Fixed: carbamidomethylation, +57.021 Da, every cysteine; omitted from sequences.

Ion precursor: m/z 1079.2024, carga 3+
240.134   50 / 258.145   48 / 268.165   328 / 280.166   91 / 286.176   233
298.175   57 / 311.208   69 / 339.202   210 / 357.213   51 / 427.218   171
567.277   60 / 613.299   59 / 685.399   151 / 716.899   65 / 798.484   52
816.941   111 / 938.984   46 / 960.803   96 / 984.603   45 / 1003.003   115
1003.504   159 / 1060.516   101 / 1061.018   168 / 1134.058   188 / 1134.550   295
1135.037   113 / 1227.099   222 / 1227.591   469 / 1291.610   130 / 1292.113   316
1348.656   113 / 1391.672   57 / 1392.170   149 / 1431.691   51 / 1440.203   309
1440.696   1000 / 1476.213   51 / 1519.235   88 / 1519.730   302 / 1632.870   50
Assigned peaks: int. PAA = 240.13, int. VSA = 258.15, b3-H2O+ = 268.17, int. PSL-H2O = 280.17, b3+ = 286.18, int. PSL = 298.18, b4-H2O+ = 339.20, b4+ = 357.21, int. PSLE = 427.22, int. PSLEW = 613.30, y7+ = 685.40, y13++ = 716.90, y8+ = 798.48, y15++ = 816.94, y18++ = 1003.00, y18++ 13C = 1003.50, y19++ = 1060.52, y19++ 13C = 1061.02, y20++ = 1134.06, y20++ 13C = 1134.55, y21++ = 1227.10, y21++ 13C = 1227.59, y22++ = 1291.61, y22++ 13C = 1292.11, y24++ = 1391.67, y24++ 13C = 1392.17, y25-NH3++ = 1431.69, y25++ = 1440.20, y25++ 13C = 1440.70, y27++ = 1519.24, y27++ 13C = 1519.73, y15+ = 1632.87
Likeliest peptide: VVSAPSLEWFDEQDAEYRESVLPAAVTAR
P(correct): 99%
Formula: C144H219N37O48; Calculated mass: 3234.5833 Da; Error: +0.6 ppm; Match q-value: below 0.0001; Neutral mass: 3234.585 Da

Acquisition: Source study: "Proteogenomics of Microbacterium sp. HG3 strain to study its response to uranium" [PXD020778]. The sample under study is from Microbacterium sp. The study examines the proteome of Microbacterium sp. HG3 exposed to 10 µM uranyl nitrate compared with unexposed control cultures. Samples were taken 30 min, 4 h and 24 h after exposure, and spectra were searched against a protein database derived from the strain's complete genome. Conditions of this sample: strain: HG3. The digest was prepared with trypsin. Spectrometer: Q Exactive HF.